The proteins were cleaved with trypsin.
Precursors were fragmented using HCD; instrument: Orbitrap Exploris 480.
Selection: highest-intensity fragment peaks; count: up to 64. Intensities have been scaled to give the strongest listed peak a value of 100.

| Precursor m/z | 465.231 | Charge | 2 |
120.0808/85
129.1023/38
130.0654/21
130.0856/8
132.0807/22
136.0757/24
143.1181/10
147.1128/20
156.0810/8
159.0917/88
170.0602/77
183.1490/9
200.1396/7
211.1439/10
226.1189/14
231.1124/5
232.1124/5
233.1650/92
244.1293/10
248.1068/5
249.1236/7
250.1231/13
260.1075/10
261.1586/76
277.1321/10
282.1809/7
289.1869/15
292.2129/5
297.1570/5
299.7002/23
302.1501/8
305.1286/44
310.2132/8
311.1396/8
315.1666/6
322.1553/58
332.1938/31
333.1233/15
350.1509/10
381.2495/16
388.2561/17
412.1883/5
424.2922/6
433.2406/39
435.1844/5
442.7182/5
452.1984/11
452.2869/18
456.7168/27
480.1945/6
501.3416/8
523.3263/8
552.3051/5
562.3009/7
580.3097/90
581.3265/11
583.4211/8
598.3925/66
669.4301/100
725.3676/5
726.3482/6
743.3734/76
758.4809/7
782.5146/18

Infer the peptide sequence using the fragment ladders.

The precursor ion (m/z 465.231, charge 2+) has a neutral mass of 928.447 Da.

For the y series, read from the C-terminus and start from water plus a proton (19.018):
y1 147.1128: +128.0950 = K
y2 261.1586: +114.0458 = N
y3 332.1938: +71.0352 = A
y4 433.2406: +101.0468 = T
y5 580.3097: +147.0691 = F
y6 743.3734: +163.0637 = Y
Subtract the last y ion from the whole peptide (MH+): 186.08 = W

The matching sequence is WYFTANK, which has a calculated mass of 928.444 Da.

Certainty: 99%
Fragment matches: y5 at 580.3097 | imm(W) at 159.0917 | imm(F) at 120.0808 | y6 at 743.3734 | y2 at 261.1586 | a2 at 322.1553 | y4 at 433.2406 | y1-H2O at 129.1023 | y3 at 332.1938 | precursor-NH3^2+ at 456.7168 | imm(Y) at 136.0757 | y1 at 147.1128 | y2-NH3 at 244.1293 | b2 at 350.1509 | y1-NH3 at 130.0856 | internal YF at 311.1396 | y5-H2O at 562.3009 | internal FT at 249.1236 | y3-NH3 at 315.1666 | y6-NH3 at 726.3482 | internal FT-H2O at 231.1124 | y6-H2O at 725.3676 | internal YFT at 412.1883
Likely interfering peptide: FLAPIVAAK (2+, m/z 465.30): y3 at 289.1869 | y4 at 388.2561 | y5 at 501.3416 | y6 at 598.3925 | y7 at 669.4301 | y8 at 782.5146